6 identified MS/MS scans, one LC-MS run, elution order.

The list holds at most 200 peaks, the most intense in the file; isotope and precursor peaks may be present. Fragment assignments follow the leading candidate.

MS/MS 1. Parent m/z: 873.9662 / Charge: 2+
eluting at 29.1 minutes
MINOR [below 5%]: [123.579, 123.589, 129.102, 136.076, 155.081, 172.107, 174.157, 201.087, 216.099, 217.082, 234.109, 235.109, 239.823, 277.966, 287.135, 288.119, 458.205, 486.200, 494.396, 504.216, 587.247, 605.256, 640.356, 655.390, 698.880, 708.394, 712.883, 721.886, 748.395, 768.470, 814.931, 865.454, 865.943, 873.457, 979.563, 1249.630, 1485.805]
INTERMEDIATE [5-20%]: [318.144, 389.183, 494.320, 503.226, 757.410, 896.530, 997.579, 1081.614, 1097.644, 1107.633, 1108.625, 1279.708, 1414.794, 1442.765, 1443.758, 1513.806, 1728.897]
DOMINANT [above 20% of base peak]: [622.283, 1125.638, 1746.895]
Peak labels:
234.109: y2 +NT
622.283: y6
201.087: b2 +EA
655.390: b6
768.470: b7 +I
896.530: b8 +Q
997.579: b9 +T
1125.638: b10 +Q
1279.708: b12 +PG
640.356: b12(2+)
1442.765: b13 +Y
721.886: b13(2+)
1513.806: b14 +A
757.410: b14(2+)
216.099: y2-H2O
217.082: y2-NH3
287.135: y3-H2O
288.119: y3-NH3
605.256: y6-NH3
979.563: b9-H2O
1107.633: b10-H2O
712.883: b13-H2O(2+)
748.395: b14-H2O(2+)
1097.644: a10
865.454: precursor-NH3(2+)
155.081: internal-PG
235.109: internal-YA
318.144: internal-PGY
389.183: internal-PGYA
503.226: internal-PGYAN
136.076: imm(Y)
1443.758: b13 13C
Putative IDs:
- EAAKVRIQTQPGYANT 99%
Monoisotopic mass: 1745.9060 Da
Organism: Homo sapiens
Residues the ladder does not order: E1-A2, A3-R6, P11-G12, N15-T16

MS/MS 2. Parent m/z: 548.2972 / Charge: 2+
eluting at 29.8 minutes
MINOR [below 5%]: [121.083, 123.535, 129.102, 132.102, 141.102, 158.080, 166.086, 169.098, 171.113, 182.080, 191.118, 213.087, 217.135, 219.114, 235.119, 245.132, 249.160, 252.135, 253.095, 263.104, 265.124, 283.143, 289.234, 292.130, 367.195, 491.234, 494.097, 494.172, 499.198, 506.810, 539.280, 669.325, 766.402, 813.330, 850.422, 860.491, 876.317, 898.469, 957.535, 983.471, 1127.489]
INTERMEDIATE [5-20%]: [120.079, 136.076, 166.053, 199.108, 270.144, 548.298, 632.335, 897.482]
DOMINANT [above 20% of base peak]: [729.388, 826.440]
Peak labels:
367.195: y4
897.482: y10
199.108: b2 +TP
270.144: b3 +A
632.335: b7
729.388: b8 +P
826.440: b9 +P
252.135: b3-H2O
171.113: a2
539.280: precursor-H2O(2+)
141.102: internal-PA-CO
169.098: internal-PA
Putative IDs:
- TPAAPPPPPPPG 90%
Monoisotopic mass: 1094.5760 Da
Organism: Homo sapiens
Residues the ladder does not order: T1-P2, A4-P7, P10-G12

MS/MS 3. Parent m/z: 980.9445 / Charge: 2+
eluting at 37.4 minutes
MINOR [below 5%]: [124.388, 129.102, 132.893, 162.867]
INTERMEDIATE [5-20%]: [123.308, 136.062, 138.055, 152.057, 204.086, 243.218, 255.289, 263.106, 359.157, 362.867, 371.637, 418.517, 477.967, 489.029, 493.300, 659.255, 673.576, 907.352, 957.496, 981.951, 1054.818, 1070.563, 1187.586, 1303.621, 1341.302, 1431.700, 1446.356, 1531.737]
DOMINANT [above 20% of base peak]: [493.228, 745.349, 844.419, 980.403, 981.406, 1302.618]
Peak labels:
359.157: y4
745.349: y7 +ETR
844.419: y8 +V
957.496: y9 +L
1187.586: y11 +TE
1302.618: y12 +D
1531.737: y14 +TQ
659.255: b6
1303.621: y12 13C
Putative IDs:
- GEDQTQDTELVETRPAGD 90%
Monoisotopic mass: 1959.8658 Da
Residues the ladder does not order: G1-Q4, T5-Q6, T8-E9, E12-R14, P15-D18

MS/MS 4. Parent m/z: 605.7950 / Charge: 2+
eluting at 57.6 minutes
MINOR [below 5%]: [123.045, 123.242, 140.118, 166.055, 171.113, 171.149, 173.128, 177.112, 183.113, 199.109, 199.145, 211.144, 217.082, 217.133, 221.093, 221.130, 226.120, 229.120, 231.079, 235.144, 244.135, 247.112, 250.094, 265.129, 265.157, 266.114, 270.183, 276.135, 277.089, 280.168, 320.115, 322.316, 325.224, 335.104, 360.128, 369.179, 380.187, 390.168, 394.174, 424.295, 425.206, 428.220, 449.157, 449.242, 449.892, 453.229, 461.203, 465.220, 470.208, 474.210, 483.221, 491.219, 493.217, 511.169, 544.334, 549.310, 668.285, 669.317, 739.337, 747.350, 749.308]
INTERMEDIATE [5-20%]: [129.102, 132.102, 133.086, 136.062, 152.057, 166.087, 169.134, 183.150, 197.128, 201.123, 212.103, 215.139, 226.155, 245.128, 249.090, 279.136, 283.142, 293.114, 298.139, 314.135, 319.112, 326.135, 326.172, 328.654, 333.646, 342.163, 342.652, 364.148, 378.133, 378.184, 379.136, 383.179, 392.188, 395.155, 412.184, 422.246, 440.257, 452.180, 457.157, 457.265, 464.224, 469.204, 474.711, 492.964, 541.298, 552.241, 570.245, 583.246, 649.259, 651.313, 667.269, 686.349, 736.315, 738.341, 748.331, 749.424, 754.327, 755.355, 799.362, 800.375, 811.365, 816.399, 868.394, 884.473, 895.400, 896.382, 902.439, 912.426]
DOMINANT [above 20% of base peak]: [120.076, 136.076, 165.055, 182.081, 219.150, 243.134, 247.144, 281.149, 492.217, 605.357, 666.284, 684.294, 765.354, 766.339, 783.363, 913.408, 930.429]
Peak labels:
182.081: y1 +Y
281.149: y2 +V
428.220: y3 +F
212.103: b2 +NP
283.142: b3 +A
412.184: b4 +E
469.204: b5 +G
583.246: b6 +N
684.294: b7 +T
783.363: b8 +V
930.429: b9 +F
265.129: b3-H2O
266.114: b3-NH3
394.174: b4-H2O
395.155: b4-NH3
452.180: b5-NH3
666.284: b7-H2O
667.269: b7-NH3
765.354: b8-H2O
766.339: b8-NH3
912.426: b9-H2O
913.408: b9-NH3
902.439: a9
173.128: internal-TV-CO
183.113: internal-TV-H2O
201.123: internal-TV
219.150: internal-VF-CO
247.144: internal-VF
298.139: internal-PAE
136.076: imm(Y)
470.208: b5 13C
Putative IDs:
- NPAEGNTVFVY 99%
Monoisotopic mass: 1209.5666 Da
Organism: Homo sapiens
Residues the ladder does not order: N1-P2

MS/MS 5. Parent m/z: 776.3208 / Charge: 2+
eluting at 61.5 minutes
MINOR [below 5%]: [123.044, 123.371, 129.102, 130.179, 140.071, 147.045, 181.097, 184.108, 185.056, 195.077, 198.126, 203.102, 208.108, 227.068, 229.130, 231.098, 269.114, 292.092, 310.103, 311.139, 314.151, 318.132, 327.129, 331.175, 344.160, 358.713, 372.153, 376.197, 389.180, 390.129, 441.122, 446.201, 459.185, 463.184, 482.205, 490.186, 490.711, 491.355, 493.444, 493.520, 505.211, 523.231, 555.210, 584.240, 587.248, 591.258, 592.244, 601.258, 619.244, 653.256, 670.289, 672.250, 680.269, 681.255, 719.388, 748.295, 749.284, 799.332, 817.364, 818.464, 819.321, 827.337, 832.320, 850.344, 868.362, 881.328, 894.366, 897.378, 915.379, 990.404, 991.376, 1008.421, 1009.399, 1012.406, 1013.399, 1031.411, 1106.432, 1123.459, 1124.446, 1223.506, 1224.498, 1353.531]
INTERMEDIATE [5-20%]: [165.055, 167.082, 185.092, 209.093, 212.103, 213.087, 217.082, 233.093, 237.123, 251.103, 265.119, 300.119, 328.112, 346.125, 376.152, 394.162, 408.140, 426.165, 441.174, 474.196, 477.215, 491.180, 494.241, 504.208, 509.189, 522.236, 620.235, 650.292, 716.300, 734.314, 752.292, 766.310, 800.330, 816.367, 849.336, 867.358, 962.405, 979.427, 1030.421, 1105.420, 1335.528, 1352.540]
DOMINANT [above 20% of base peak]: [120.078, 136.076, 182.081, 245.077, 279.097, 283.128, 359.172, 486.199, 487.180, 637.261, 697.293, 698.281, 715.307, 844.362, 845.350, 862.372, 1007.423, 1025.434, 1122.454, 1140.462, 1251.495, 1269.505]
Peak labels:
182.081: y1 +Y
283.128: y2 +T
389.180: b3 +QPY
504.208: b4 +D
601.258: b5 +P
715.307: b6 +N
862.372: b7 +F
1025.434: b8 +Y
1140.462: b9 +D
1269.505: b10 +E
265.119: y2-H2O
394.162: y3-H2O
509.189: y4-H2O
672.250: y5-H2O
819.321: y6-H2O
1030.421: y8-H2O
208.108: b2-H2O
209.093: b2-NH3
372.153: b3-NH3
486.199: b4-H2O
487.180: b4-NH3
584.240: b5-NH3
697.293: b6-H2O
698.281: b6-NH3
844.362: b7-H2O
845.350: b7-NH3
1007.423: b8-H2O
1122.454: b9-H2O
1251.495: b10-H2O
1352.540: b11-H2O
198.126: a2
184.108: internal-PN-CO
185.092: internal-DP-CO
203.102: internal-ET-CO
212.103: internal-PN
213.087: internal-DP
217.082: internal-DE-CO
231.098: internal-ET
245.077: internal-DE
251.103: internal-YD-CO
279.097: internal-YD
311.139: internal-FY
327.129: internal-DPN
328.112: internal-DET-H2O
346.125: internal-DET
359.172: internal-PNF
376.152: internal-PYD
390.129: internal-YDE-H2O
408.140: internal-YDE
426.165: internal-FYD
474.196: internal-DPNF
522.236: internal-PNFY
555.210: internal-FYDE
587.248: internal-PYDPN
637.261: internal-PNFYD
734.314: internal-PYDPNF
136.076: imm(Y)
505.211: b4 13C
1008.421: b8-H2O 13C
1123.459: b9-H2O 13C
Putative IDs:
- QPYDPNFYDETY 99%
Monoisotopic mass: 1550.6202 Da
Organism: Homo sapiens
Residues the ladder does not order: Q1-Y3

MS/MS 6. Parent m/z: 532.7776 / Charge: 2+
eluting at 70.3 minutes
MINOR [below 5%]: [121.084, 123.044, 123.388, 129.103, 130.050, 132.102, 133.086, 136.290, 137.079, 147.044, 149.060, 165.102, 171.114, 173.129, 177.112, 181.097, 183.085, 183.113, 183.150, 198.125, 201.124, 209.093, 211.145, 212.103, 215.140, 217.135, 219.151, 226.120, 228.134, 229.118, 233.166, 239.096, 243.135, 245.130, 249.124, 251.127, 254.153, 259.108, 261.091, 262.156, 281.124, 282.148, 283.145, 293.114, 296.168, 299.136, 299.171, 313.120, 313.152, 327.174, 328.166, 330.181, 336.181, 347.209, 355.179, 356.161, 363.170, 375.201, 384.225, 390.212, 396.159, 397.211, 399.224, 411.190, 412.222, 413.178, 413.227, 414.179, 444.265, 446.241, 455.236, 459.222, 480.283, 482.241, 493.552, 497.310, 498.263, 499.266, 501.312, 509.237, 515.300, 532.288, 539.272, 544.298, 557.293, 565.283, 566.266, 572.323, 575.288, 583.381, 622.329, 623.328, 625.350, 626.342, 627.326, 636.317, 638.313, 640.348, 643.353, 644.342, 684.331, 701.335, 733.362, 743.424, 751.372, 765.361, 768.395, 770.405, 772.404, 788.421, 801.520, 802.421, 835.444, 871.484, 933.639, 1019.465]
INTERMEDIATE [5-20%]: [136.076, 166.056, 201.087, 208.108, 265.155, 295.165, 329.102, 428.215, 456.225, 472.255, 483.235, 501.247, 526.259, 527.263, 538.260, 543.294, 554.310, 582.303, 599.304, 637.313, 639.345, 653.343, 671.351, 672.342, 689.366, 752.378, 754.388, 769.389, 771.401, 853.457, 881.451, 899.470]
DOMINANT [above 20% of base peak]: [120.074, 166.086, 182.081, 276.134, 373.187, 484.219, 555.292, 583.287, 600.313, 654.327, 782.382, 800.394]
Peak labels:
166.086: y1 +F
265.155: y2 +V
226.120: b2 +QP
373.187: b3 +F
501.247: b4 +Q
600.313: b5 +V
671.351: b6 +A
800.394: b7 +E
899.470: b8 +V
208.108: b2-H2O
209.093: b2-NH3
355.179: b3-H2O
356.161: b3-NH3
483.235: b4-H2O
484.219: b4-NH3
582.303: b5-H2O
583.287: b5-NH3
653.343: b6-H2O
654.327: b6-NH3
782.382: b7-H2O
881.451: b8-H2O
198.125: a2
572.323: a5
643.353: a6
772.404: a7
171.114: internal-VA
201.087: internal-AE
201.124: internal-EV-CO
217.135: internal-PF-CO
228.134: internal-QV
229.118: internal-EV
245.130: internal-PF
276.134: internal-FQ
299.171: internal-QVA
375.201: internal-FQV
399.224: internal-VAEV
428.215: internal-QVAE
446.241: internal-FQVA
472.255: internal-PFQV
543.294: internal-PFQVA
544.298: internal-PFQVA 13C
Putative IDs:
- QPFQVAEVF 99%
Monoisotopic mass: 1063.5338 Da
Organism: Homo sapiens
Residues the ladder does not order: Q1-P2

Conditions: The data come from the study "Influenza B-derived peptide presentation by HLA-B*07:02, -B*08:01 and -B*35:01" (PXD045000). The sample comes from Homo sapiens. Recorded for this sample: strain: C1R.B*35:01; material: B-lymphoblastoid cells; genotype: transfected with HLA-B*35:01; treatment: uninfected; extract: HLA class I peptides immunopurified with W6/32 antibody; fraction: pool 9. Protease: none. Which instrument? Q Exactive.